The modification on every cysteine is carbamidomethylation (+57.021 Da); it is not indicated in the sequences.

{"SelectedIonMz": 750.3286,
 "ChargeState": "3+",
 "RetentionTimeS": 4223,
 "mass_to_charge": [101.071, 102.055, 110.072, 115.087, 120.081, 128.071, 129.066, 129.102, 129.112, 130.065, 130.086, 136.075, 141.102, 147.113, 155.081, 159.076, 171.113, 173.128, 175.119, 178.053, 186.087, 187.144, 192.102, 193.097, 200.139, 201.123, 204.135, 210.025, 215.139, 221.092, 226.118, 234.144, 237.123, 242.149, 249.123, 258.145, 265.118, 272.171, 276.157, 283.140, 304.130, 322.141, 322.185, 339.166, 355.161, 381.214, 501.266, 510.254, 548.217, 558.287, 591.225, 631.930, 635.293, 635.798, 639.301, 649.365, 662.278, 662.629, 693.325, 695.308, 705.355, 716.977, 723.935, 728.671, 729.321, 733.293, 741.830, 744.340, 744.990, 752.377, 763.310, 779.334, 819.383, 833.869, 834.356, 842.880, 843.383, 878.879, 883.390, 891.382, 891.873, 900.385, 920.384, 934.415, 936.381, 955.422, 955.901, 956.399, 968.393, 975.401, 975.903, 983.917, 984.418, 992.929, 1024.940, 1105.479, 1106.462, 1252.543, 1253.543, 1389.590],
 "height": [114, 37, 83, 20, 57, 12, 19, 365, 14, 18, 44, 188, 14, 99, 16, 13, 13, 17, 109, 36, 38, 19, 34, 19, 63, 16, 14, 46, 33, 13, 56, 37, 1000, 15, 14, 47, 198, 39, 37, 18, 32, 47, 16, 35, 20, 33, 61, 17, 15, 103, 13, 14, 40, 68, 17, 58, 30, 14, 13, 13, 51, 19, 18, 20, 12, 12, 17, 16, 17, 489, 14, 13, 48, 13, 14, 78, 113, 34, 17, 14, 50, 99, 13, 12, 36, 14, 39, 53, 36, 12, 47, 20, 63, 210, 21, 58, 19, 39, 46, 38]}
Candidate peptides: {"TYGQN[Deamidated]GHTHFGNDNFGPQEK": "almost certain"}
Chemical formula: C97H133N29O34 | Theoretical neutral mass: 2247.9570 Da | Precursor mass error: +3.1 ppm | Share of listed intensity explained: 67% | Backbone bonds with an ion: 14 of 19 | Taxon: Homo sapiens | Precursor neutral mass: 2247.964 Da
Annotation: [(237.123, "a2+"), (129.102, "y1-H2O+"), (992.929, "y18++"), (265.118, "b2+"), (136.075, "imm(Y)"), (101.071, "imm(Q)"), (843.383, "y15++ iso1"), (558.287, "y5+"), (147.113, "y1+"), (900.385, "y16++"), (110.072, "imm(H)"), (842.880, "y15++"), (984.418, "y18-NH3++"), (501.266, "y4+"), (1105.479, "y10+"), (120.081, "imm(F)"), (226.118, "PQ internal"), (956.399, "y17-NH3++ iso1"), (705.355, "y6+"), (891.873, "y16-NH3++"), (819.383, "y7+"), (258.145, "y2-H2O+"), (322.141, "b3+"), (1253.543, "y11+ iso1"), (130.086, "y1-NH3+"), (955.901, "y17-NH3++"), (1252.543, "y11+"), (1389.590, "y12+"), (186.087, "GQ internal"), (102.055, "imm(E)"), (276.157, "y2+"), (304.130, "b3-H2O+"), (983.917, "y18-H2O++"), (355.161, "PQE internal"), (193.097, "YG-CO internal"), (283.140, "GPQ internal"), (155.081, "GP internal"), (834.356, "y15-NH3++"), (955.422, "y17-H2O++"), (891.382, "y16-H2O++"), (221.092, "YG internal"), (833.869, "y15-H2O++"), (695.308, "y12++"), (934.415, "y8+")]

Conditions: Species sampled: Homo sapiens. Enzyme used for proteolysis: trypsin. Fragmentation method: HCD.